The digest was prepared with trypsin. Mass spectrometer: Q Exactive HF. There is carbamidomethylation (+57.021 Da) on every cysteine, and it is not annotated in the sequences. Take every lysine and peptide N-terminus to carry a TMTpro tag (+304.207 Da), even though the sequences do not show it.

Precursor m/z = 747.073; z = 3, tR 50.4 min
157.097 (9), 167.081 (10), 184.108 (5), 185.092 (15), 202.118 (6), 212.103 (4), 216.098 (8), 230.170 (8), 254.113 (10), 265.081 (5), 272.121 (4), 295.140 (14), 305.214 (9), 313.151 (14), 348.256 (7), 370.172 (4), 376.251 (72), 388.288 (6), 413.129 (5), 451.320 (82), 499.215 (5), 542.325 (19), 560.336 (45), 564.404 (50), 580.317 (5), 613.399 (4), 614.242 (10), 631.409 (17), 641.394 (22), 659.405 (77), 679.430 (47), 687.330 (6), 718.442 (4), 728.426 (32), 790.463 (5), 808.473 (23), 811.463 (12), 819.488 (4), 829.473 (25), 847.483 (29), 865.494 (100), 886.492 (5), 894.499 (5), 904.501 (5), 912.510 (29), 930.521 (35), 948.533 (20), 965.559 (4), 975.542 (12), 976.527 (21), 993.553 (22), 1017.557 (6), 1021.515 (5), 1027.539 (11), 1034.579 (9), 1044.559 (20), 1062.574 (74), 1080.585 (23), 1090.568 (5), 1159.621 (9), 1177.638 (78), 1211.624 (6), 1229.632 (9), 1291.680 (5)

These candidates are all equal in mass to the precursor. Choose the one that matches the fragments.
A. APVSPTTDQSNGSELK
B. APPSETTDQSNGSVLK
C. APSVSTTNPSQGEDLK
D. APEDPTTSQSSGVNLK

Option: C; peptide: APSVSTTNPSQGEDLK. Per candidate, the matched b and y ions number 4 for A, 3 for B, 16 for C and 3 for D.

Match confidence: very strong, 99%
Interpreted peaks:
157.097,internal PS-CO
167.081,internal PS-H2O
184.108,internal NP-CO
185.092,internal PS
212.103,internal NP
216.098,internal TN
295.140,internal TNP-H2O
305.214,cleaved tag
313.151,internal TNP
348.256,a1
370.172,internal PSQG
376.251,b1
451.320,y1
499.215,internal PSQGE
542.325,b3-H2O
560.336,b3
564.404,y2
580.317,y8-H2O++
614.242,internal PSQGED
631.409,a4
641.394,b4-H2O
659.405,b4
679.430,y3
728.426,b5-H2O
790.463,y4-H2O
808.473,y4
819.488,a6
829.473,b6-H2O
847.483,b6
865.494,y5
930.521,b7-H2O
948.533,b7
975.542,y6-H2O
976.527,y6-NH3
993.553,y6
1034.579,a8
1044.559,b8-H2O
1062.574,b8
1080.585,y7
1159.621,b9
1177.638,y8
1229.632,b10-NH3
1291.680,y9